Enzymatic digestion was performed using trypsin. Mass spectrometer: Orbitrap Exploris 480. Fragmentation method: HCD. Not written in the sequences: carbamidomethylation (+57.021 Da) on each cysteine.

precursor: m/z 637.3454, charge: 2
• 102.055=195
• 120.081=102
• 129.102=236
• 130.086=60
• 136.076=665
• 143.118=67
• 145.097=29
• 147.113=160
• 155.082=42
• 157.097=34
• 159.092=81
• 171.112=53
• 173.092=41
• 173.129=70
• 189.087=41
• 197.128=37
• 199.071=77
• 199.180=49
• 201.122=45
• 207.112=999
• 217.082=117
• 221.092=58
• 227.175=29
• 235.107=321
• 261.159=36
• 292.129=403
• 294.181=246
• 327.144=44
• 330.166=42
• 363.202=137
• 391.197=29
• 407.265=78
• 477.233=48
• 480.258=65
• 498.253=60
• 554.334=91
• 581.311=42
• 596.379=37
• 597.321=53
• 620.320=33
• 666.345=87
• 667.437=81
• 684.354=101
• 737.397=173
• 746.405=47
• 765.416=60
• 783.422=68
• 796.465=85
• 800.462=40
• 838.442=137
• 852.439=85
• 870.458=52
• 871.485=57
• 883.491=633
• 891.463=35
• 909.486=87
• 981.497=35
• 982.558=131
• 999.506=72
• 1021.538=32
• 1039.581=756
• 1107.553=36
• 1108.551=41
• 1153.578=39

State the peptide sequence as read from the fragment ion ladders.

Neutral precursor mass: 1272.676 Da, from m/z 637.3454 at charge 2+.

For the y series, read from the C-terminus and start from water plus a proton (19.018):
y1 147.113: +128.095 = K
y2 294.181: +147.068 = F
y3 407.265: +113.084 = L/I
y4 554.334: +147.069 = F
y6 796.465: +242.131 = tentatively E + L/I, or K + N, order unknown
y7 883.491: +87.026 = S
y8 982.558: +99.067 = V
y9 1039.581: +57.023 = G
Whole peptide (MH+) minus the last y ion: 234.10 = tentatively A + Y, or F + S, or H + P, order unknown

b series | from N-terminus | start H+ (1.007):
b2 235.107: +234.100 = tentatively A + Y, or F + S, or H + P, order unknown
b3 292.129: +57.022 = G
b4 391.197: +99.068 = V

Putting the steps together: <gap 234.100>GVS<gap 242.131>FLFK. This is not a full sequence. Read L as L or I.

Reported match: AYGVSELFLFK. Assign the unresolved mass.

234.100: AY, 234.100 by calculation
242.131: EL, 242.127 by calculation
Its calculated mass is 1272.675 Da, and the precursor gives 1272.676.

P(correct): 99%
Marked peaks: imm. E = 102.055 | imm. F = 120.081 | y1-H2O = 129.102 | y1-NH3 = 130.086 | imm. Y = 136.076 | y1 = 147.113 | int GV = 157.097 | int SE-CO = 189.087 | int SE-H2O = 199.071 | a2 = 207.112 | int SE = 217.082 | int YG = 221.092 | b2 = 235.107 | int LF = 261.159 | b3 = 292.129 | y2 = 294.181 | int SEL = 330.166 | a4 = 363.202 | b4 = 391.197 | y3 = 407.265 | int SELF = 477.233 | y4 = 554.334 | y6 = 796.465 | y7 = 883.491 | y8 = 982.558 | y9 = 1039.581
Looks chimeric with: VPTLGESVSEATVGTWFK, 3+, precursor 636.66. Ions: b2 = 197.128 | y3 = 480.258 | y4 = 581.311 | b6 = 597.321 | b7 = 684.354 | y6 = 737.397 | b8 = 783.422 | y7 = 838.442 | b9 = 870.458 | y8 = 909.486